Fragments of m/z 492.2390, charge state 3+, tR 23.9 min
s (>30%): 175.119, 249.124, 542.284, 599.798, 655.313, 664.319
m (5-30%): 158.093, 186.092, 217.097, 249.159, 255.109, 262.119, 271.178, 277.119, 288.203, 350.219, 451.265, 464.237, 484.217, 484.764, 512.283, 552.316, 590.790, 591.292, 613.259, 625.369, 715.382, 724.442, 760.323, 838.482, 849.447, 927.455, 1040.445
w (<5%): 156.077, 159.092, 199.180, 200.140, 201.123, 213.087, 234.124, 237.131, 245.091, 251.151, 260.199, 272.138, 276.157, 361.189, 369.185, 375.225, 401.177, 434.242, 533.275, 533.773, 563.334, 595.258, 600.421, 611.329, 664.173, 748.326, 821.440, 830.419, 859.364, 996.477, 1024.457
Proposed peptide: FEDRPDYTYLR [0.99]
PTMs: none
Molecular formula: C67H95N17O21
Measured neutral mass: 1473.695 Da
Order not shown by the fragments: none
Ion assignments:
664.319: y10 2+
599.798: y9 2+
542.284: y8 2+
249.124: a2
655.313: y10-H2O 2+
175.119: y1
715.382: y5
927.455: y7
451.265: y3
552.316: y4
760.323: b6
484.217: internal DRPD
158.093: y1-NH3
288.203: y2
591.292: y9-NH3 2+
590.790: y9-H2O 2+
277.119: b2
271.178: y2-NH3
464.237: y7 2+
533.773: y8-NH3 2+
1024.457: b8
272.138: internal DR
533.275: y8-H2O 2+
401.177: internal EDR
830.419: y6
213.087: internal PD
434.242: y3-NH3

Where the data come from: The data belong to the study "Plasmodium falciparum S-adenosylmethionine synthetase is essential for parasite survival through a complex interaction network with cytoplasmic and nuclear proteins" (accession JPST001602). Experimental condition: organism: Plasmodium falciparum; strain: NF54; extract: streptavidin pull-down of biotinylated proteins; method: nanoLC-MS/MS Orbitrap Exploris 480 DDA positive mode. Digestion was done with trypsin. Frag. method: HCD.